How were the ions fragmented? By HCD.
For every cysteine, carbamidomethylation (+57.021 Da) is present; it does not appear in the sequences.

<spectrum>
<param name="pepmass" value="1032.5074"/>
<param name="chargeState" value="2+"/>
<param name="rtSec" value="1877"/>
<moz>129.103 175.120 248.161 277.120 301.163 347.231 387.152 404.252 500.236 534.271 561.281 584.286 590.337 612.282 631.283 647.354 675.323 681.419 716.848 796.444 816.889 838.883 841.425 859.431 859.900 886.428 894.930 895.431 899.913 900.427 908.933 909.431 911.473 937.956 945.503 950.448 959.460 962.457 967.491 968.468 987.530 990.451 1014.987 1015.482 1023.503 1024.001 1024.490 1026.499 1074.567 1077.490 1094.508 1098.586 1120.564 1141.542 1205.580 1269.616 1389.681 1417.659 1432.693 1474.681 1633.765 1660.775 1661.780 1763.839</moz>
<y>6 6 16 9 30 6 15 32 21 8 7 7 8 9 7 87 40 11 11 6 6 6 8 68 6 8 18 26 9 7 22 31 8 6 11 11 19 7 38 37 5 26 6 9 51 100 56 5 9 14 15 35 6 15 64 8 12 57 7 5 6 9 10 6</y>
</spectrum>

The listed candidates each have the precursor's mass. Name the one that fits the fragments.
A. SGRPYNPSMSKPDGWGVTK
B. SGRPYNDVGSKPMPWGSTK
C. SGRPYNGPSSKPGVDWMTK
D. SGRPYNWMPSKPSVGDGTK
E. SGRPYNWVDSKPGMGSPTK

Answer: A

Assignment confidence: very strong
Ions assigned:
ion	m/z
parent-17^2	1024.00
y6	647.35
y8	859.43
b11	1205.58
b13	1417.66
parent-18^2	1023.50
b6	675.32
y4	404.25
b17^2 13C	909.43
b3	301.16
b9	990.45
b17^2	908.93
b18^2	959.46
y2	248.16
b10	1077.49
y13	1389.68
b18-18^2	950.45
b15 13C	1661.78
y10	1074.57
internal PDGWGV	612.28
b15	1660.78
y5	590.34
y8-18	841.43
b5	561.28
a9	962.46
y1-18	129.10
y16	1763.84
y3	347.23
b14	1474.68
y9	987.53